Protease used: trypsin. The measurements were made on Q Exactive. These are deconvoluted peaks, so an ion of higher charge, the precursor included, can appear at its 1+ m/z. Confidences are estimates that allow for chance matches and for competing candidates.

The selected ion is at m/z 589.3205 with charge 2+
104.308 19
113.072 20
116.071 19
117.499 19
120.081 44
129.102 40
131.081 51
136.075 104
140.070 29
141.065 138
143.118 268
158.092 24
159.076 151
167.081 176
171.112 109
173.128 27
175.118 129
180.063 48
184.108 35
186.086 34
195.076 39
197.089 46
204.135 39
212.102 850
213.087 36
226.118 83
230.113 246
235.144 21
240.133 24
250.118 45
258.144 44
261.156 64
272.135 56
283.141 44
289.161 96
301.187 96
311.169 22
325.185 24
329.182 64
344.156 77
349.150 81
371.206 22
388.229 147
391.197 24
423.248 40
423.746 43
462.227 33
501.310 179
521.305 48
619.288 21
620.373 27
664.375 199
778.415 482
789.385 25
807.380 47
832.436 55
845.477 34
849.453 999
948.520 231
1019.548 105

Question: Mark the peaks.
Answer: y1 175.12; y2 289.16; y3 388.23; y4 501.31; y5 664.38; y6 778.42; y7 849.45; y8 948.52; y9 1019.55; b2 159.08; b3 230.11; b4 329.18; y1-NH3 158.09; y2-NH3 272.14; y3-NH3 371.21; y7-NH3 832.44; b2-H2O 141.07; b3-H2O 212.10; b4-H2O 311.17; a2 131.08; a4 301.19; int AV-CO 143.12; int AV 171.11; int AN 186.09; int SAV-H2O 240.13; int SAV 258.14; int ANY 349.15; int NYL 391.20; immonium Y 136.08

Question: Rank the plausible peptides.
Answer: ASAVANYLVNR
P(correct): 0.99

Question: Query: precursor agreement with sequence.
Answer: m/z (calc) = 589.3198; error = +1.1 ppm.

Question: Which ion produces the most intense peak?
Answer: Identity of m/z 849.453: y7 - the last 7 residues (ANYLVNR), charge 1+.